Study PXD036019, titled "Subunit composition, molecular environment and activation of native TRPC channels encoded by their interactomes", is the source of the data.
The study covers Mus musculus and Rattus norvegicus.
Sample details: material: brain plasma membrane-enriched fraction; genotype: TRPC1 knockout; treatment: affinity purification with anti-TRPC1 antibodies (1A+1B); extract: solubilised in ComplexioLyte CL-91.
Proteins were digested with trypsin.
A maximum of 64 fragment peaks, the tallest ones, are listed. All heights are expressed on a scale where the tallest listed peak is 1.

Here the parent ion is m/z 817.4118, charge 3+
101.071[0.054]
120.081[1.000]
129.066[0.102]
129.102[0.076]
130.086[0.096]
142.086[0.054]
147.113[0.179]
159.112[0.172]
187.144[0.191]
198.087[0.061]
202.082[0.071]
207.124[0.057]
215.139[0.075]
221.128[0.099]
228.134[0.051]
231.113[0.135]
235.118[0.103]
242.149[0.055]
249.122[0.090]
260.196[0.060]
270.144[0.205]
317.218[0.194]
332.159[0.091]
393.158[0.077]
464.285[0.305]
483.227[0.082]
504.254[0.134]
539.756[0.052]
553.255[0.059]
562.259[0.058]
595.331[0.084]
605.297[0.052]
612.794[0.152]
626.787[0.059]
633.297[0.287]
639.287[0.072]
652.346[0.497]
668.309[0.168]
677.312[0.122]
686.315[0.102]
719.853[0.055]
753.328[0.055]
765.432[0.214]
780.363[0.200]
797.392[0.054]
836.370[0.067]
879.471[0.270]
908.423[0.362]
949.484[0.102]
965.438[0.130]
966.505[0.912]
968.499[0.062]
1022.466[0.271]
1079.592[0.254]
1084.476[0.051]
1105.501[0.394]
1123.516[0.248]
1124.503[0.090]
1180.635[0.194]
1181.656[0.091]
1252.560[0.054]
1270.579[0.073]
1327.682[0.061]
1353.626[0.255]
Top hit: (+27.99)-LQPHEFQGGTFTISNLGMFGIK, probability 0.80
What each peak is: 147.113 y1; 260.196 y2; 317.218 y3; 159.112 y3^2; 464.285 y4; 595.331 y5; 652.346 y6; 765.432 y7; 879.471 y8; 966.505 y9; 1079.592 y10; 1180.635 y11; 142.086 b1; 270.144 b2; 504.254 b4; 633.297 b5; 780.363 b6; 908.423 b7; 965.438 b8; 483.227 b8^2; 1022.466 b9; 1123.516 b10; 562.259 b10^2; 1270.579 b11; 686.315 b12^2; 129.102 y1-H2O; 130.086 y1-NH3; 949.484 y9-NH3; 1105.501 b10-H2O; 553.255 b10-H2O^2; 1252.560 b11-H2O; 626.787 b11-H2O^2; 1353.626 b12-H2O; 677.312 b12-H2O^2; 242.149 a2; 605.297 a5; 187.144 TI-CO internal; 202.082 SN internal; 207.124 PH-CO internal; 215.139 TI internal; 221.128 TF-CO internal; 228.134 NL internal; 231.113 TF-H2O internal; 235.118 PH internal; 249.122 TF internal; 393.158 GMFG internal; 639.287 PHEFQ internal; 101.071 Imm-Q; 120.081 Imm-F; 1124.503 b10 iso1; 1181.656 y11 iso1